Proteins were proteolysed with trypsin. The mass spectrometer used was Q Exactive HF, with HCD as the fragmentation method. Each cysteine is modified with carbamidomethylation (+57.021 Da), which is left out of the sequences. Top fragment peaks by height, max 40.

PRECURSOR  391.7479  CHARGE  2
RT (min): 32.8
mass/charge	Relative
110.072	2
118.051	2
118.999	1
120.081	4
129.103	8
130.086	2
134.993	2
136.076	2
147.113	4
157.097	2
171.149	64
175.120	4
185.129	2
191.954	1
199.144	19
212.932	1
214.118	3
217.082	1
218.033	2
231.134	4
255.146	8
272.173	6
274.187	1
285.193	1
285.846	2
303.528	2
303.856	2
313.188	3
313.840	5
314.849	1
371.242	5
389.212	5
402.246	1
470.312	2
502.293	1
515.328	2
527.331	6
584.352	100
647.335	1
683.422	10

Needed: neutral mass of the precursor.
781.481 Da, which is the difference m/z − 1.00728 multiplied by 2.

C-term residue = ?
R (arginine).

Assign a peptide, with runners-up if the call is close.
- VVGGVVPR - 99%

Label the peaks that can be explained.
* 175.120 = y1
* 272.173 = y2
* 371.242 = y3
* 470.312 = y4
* 527.331 = y5
* 584.352 = y6
* 683.422 = y7
* 199.144 = b2
* 313.188 = b4
* 255.146 = y2-NH3
* 171.149 = a2
* 285.193 = a4
* 129.103 = int(VG-CO)
* 157.097 = int(VG)
* 214.118 = int(VGG)

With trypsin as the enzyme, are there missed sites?
No site was missed.

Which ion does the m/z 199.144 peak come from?
That peak, m/z 199.144, is b2: the first 2 residues (VV), charge 1+.

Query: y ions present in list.
y1, y2, y3, y4, y5, y6 and y7.